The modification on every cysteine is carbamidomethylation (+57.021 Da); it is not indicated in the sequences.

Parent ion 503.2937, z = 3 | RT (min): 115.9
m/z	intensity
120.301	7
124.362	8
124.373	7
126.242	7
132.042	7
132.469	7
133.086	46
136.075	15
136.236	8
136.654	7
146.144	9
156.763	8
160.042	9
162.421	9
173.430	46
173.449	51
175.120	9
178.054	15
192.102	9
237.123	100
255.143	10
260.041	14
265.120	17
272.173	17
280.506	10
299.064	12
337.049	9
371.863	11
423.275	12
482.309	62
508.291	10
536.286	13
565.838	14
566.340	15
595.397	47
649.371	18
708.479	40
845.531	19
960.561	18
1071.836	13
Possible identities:
  TYIAVDHLLPIPR, firm
Modifications: none
Calculated monoisotopic mass: 1506.8558 Da
Precursor mass error: +2.3 ppm
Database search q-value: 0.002
Source protein: Tudor domain-containing protein 6 (Tdrd6, P61407)
Residues: 1075-1087
Neutral mass: 1506.859 Da
Fragment matches: immonium Y 136.075 | y1 175.120 | a2 237.123 | y2-NH3 255.143 | b2 265.120 | y2 272.173 | y7(2+) 423.275 | y4 482.309 | y10(2+) 565.838 | y10(2+) M+1 566.340 | y5 595.397 | y6 708.479 | y7 845.531 | y8 960.561

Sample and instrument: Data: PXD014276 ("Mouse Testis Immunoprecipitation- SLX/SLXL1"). The specimen is from Mus musculus. Conditions of this sample: material: testis lysate; treatment: SLX/SLXL1 antibody immunoprecipitation. Proteolysis was carried out with trypsin. The fragments were produced by HCD.